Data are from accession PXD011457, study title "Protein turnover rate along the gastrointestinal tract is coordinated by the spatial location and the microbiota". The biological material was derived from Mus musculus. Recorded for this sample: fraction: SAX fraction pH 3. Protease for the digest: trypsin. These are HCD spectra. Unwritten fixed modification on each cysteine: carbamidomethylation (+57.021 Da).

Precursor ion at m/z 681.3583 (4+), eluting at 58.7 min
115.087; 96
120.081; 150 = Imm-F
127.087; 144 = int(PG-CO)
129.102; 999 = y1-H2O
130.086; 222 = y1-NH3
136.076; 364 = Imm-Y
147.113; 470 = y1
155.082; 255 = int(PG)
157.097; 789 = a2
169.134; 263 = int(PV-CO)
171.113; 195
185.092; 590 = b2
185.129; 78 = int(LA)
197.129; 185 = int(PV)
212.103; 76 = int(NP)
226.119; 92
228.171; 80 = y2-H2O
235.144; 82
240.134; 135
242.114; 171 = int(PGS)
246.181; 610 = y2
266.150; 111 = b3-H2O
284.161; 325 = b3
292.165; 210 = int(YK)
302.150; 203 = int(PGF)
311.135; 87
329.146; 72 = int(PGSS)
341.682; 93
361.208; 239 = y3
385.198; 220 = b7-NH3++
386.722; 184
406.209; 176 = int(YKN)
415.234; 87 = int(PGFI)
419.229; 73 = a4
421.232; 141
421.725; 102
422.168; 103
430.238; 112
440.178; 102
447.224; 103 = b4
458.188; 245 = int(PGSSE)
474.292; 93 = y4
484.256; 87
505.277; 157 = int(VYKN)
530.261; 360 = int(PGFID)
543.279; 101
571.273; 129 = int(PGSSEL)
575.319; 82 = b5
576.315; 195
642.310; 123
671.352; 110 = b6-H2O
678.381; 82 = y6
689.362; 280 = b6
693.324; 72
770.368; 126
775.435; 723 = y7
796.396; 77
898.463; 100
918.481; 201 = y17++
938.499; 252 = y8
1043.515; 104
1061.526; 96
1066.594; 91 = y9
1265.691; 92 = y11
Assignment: SPVYKNPTPGSSELAQKYPGFIDVK (confidence 99%)
Molecular formula: C125H192N30O38
Cleavages seen: 15 of 24
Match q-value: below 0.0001
Order not shown by the fragments: S1-P2, P7-T8, P9-L14, A15-Q16, G20-F21